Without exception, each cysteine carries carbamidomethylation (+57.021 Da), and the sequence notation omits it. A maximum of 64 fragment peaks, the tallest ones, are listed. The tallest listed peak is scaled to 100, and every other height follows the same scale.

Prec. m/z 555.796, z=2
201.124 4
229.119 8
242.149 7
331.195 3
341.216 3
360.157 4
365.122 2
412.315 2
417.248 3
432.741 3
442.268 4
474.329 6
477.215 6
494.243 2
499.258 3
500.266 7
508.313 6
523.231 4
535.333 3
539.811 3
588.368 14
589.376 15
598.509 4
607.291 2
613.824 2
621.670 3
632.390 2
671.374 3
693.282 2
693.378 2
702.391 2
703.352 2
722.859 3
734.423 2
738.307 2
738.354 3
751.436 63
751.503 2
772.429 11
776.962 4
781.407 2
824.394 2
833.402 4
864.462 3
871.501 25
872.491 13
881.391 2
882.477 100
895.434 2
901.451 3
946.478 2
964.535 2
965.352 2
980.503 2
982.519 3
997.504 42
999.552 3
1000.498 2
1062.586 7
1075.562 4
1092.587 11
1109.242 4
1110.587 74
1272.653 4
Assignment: LDMYNK(+86.04)LK
Match probability: 0.75
Other contenders: LDMYNKLK(+86.04) (0.10)
Protein: Threonine--tRNA ligase 1, cytoplasmic (Tars1, Q9D0R2)
Position in protein: 57-64
Organism: Mus musculus
Neutral mass: 1109.577 Da
Explained peaks (top candidate): 474.33 -> y3 | 588.37 -> y4 | 751.44 -> y5 | 882.48 -> y6 | 997.50 -> y7 | 499.26 -> y7++ | 229.12 -> b2 | 360.16 -> b3 | 946.48 -> b7-H2O | 201.12 -> a2 | 1110.59 -> parent | 442.27 -> int NK(+86.04)L

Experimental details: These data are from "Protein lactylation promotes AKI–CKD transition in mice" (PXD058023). The sample was prepared from Mus musculus. The sample: material: kidney. Enzyme used for proteolysis: trypsin. Data were collected on timsTOF Pro. Fragment peaks have been charge-reduced to 1+ wherever their charge could be determined.